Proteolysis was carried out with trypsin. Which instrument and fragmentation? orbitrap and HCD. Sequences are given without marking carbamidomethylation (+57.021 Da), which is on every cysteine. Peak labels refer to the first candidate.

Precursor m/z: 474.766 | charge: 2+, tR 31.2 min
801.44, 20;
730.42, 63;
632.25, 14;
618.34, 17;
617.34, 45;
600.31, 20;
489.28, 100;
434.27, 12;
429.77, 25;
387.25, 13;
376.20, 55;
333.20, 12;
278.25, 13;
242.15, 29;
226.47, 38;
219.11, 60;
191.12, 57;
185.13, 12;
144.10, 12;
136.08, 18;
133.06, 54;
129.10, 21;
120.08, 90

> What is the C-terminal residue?
Residue: arginine (R).

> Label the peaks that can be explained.
376.20 [y4]; 489.28 [y5 +I]; 617.34 [y6 +Q]; 730.42 [y7 +L]; 219.11 [b2 +FA]; 600.31 [y6-NH3]; 191.12 [a2]; 185.13 [int AL]; 242.15 [int LQ]; 120.08 [Imm-F]

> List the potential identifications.
FALQISGGR (0.99)

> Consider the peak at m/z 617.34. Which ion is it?
The ion y6 accounts for m/z 617.34: the last 6 residues (QISGGR), charge 1+.

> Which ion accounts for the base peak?
m/z 489.28, ion y5, the last 5 residues (ISGGR), charge 1+.

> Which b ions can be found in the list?
b2.

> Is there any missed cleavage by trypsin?
Zero.